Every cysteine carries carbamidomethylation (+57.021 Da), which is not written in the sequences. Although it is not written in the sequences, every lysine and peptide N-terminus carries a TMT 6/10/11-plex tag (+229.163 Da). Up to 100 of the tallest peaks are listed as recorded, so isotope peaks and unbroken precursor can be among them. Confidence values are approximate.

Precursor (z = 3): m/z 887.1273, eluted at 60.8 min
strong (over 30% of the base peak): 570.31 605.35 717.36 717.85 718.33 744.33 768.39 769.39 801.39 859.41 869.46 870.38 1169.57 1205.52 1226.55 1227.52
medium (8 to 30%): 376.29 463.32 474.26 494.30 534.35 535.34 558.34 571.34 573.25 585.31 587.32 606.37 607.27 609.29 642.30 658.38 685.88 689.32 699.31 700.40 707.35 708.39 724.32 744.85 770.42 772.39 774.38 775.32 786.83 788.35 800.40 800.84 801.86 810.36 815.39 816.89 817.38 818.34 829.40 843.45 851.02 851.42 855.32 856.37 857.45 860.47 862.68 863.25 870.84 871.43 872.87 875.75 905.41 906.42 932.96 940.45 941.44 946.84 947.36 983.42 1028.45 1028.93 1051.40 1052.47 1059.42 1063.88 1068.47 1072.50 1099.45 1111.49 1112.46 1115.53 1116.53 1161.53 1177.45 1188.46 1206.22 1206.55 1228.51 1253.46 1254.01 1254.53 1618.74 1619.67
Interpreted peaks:
m/z 376.29: y1 +K
m/z 463.32: y2 +S
m/z 534.35: y3 +A
m/z 605.35: y4 +A
m/z 768.39: y5 +Y
m/z 905.41: y6 +H
m/z 1115.53: y8 +PL
m/z 558.34: y8^2+
m/z 689.32: y10^2+ +CT
m/z 717.36: y11^2+ +G
m/z 585.31: b4
m/z 699.31: b5 +N
m/z 869.46: b7 +AV
m/z 983.42: b8 +N
m/z 1111.49: b9 +Q
m/z 1226.55: b10 +N(+0.98)
m/z 642.30: b11^2+ +G
m/z 1028.45: b17^2+
m/z 1099.45: b19^2+ +AA
m/z 587.32: y4-18
m/z 851.42: b7-18
m/z 535.34: y3 13C
m/z 606.37: y4 13C
m/z 870.38: b7 13C
Match: GAQVNAVNQN(+0.98)GCTPLHYAASK, fairly high, 85%; alternatively GAQVNAVNQ(+0.98)NGCTPLHYAASK, very low, 10%
Monoisotopic mass: 2658.3590 Da | Precursor mass error: +0.4 ppm | Measured neutral mass: 2658.360 Da

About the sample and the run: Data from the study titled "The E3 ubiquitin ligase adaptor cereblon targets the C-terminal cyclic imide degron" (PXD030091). Species listed for the study: Homo sapiens and Bos taurus. Experimental condition: strain: HEK293T; material: cells. Proteolytic enzyme: trypsin. Instrument: Orbitrap Fusion Lumos (fragmentation by CID). Fragments were measured at unit resolution, so match them within 0.5 m/z.